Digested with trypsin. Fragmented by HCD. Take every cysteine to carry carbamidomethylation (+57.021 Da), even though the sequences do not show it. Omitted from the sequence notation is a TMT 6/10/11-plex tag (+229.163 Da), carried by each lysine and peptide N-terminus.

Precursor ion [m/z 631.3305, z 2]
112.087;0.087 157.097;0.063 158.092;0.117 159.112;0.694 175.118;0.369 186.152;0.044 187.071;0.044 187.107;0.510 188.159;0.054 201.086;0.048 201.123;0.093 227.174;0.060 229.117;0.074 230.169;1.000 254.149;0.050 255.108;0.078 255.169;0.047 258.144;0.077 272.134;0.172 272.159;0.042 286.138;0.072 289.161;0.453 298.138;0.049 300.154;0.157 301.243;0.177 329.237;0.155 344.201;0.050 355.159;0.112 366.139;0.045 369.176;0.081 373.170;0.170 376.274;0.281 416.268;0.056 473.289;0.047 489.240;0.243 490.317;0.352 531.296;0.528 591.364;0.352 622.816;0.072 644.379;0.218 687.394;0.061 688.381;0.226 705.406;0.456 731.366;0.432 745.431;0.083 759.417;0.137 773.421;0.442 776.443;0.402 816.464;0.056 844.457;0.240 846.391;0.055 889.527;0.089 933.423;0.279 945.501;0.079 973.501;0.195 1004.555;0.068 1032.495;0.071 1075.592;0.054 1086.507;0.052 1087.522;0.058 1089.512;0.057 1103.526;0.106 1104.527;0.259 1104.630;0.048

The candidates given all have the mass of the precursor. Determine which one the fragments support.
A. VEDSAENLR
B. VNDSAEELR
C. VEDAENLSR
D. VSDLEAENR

Option D.

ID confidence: secure
Interpreted peaks: y1 +R at 175.118 | y2 +N at 289.161 | y4 +AE at 489.240 | y6 +LE at 731.366 | y7 +D at 846.391 | y8 +S at 933.423 | b1 +V at 329.237 | b2 +S at 416.268 | b3 +D at 531.296 | b4 +L at 644.379 | b5 +E at 773.421 | b6 +A at 844.457 | b7 +E at 973.501 | y1-NH3 at 158.092 | y2-NH3 at 272.134 | a1 at 301.243 | a5 at 745.431 | a6 at 816.464 | a7 at 945.501 | p-NH3^2+ at 622.816 | imm R-NH3 at 112.087 | intact tag at 230.169